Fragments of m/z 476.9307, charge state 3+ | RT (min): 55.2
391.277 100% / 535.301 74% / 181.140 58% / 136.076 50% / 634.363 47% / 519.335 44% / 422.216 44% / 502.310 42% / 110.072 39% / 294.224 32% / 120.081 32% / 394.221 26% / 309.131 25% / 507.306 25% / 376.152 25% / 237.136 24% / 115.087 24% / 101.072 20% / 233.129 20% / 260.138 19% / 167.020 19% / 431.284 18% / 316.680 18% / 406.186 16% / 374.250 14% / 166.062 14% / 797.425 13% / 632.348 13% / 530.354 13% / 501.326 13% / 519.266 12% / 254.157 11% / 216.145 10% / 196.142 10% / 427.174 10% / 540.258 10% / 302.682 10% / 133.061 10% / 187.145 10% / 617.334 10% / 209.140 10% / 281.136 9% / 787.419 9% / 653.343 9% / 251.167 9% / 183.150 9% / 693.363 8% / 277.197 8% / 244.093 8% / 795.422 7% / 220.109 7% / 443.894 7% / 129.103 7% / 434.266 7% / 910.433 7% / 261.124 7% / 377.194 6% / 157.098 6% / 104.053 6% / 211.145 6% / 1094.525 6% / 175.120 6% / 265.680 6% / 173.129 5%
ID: GGGHILPYDQPLR(+6.02) [99%]
Modified residues: a heavy SILAC label on R13
Calculated mass: 1427.7617 Da
Precursor mass error: +6.0 ppm
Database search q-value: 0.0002
Protein: Probable serine carboxypeptidase CPVL (CPVL, Q9H3G5)
Species: Homo sapiens
Neutral mass: 1427.770 Da
Marked peaks:
391.277,y3
535.301,b6
181.140,y1
136.076,imm(Y)
634.363,y5
519.335,y4
422.216,b5
502.310,y4-17
110.072,imm(H)
294.224,y2
394.221,a5
309.131,b4
507.306,a6
376.152,internal PYD
101.072,imm(Q)
233.129,internal PY-28
316.680,b7^2+
374.250,y3-17
797.425,y6
632.348,b7
501.326,y4-18
196.142,y3^2+
617.334,y5-17
281.136,a4
183.150,internal LP-28
277.197,y2-17
244.093,internal DQ
795.422,b8
261.124,internal PY
211.145,internal LP

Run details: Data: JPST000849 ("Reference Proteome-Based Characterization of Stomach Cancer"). Origin (species): Homo sapiens. Cleavage enzyme: trypsin. The spectra come from Q Exactive, and fragmentation was by HCD.